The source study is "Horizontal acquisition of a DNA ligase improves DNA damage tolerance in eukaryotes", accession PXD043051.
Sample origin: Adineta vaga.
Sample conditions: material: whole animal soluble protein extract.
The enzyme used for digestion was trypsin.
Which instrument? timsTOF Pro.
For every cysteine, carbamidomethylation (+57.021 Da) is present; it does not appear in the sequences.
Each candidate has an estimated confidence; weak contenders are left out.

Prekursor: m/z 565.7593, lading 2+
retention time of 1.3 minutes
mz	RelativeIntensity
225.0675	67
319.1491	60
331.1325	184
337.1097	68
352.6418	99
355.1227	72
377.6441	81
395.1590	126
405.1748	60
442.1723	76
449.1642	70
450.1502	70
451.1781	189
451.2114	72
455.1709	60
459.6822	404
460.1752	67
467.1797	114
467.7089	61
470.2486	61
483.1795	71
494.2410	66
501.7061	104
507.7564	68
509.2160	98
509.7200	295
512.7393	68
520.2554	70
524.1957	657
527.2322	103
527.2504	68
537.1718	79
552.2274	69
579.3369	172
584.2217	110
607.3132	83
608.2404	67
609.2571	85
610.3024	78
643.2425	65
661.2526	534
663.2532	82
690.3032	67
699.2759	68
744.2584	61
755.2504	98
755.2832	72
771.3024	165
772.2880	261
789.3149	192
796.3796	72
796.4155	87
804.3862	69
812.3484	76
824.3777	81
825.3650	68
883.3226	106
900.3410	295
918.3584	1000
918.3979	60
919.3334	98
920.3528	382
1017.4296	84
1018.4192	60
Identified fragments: {"467.1797": "y_3", "524.1957": "y_4", "661.2526": "y_5", "331.1325": "y_5++", "789.3149": "y_6", "395.1590": "y_6++", "918.3584": "y_7", "459.6822": "y_7++", "1017.4296": "y_8", "509.2160": "y_8++", "607.3132": "b_5", "824.3777": "b_7", "449.1642": "y_3-H2O", "450.1502": "y_3-NH3", "772.2880": "y_6-NH3", "900.3410": "y_7-H2O", "796.3796": "a_7", "483.1795": "internal QHGC"}
Candidate sequences:
1) LVEQHGCCK (99%)
Matched intensity: 51% | Cleavages seen: 7 of 8